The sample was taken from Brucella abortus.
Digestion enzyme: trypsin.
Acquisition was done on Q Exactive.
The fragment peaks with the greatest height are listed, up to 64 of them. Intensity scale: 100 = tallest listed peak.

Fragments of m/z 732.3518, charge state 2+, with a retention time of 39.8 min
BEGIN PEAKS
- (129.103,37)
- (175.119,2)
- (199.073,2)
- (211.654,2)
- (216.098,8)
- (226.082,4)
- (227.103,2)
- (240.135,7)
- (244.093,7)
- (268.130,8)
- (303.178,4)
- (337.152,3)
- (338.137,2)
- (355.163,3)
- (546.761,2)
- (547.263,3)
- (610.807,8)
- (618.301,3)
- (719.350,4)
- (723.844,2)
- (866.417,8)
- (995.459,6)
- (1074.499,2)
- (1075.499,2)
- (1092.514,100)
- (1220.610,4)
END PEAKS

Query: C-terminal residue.
Arginine, written R.

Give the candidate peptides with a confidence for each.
{"NEKPEFTWEGAR": "confident"}

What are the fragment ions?
175.119	y1
216.098	a2
226.082	b2-H2O
227.103	PE internal
244.093	b2
303.178	y3
355.163	b3-NH3
546.761	y9++
610.807	y10++
618.301	y5
719.350	y6
723.844	parent-NH3++
866.417	y7
995.459	y8
1074.499	y9-H2O
1075.499	y9-H2O M+1
1092.514	y9
1220.610	y10

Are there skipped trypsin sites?
There are none.

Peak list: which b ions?
b2.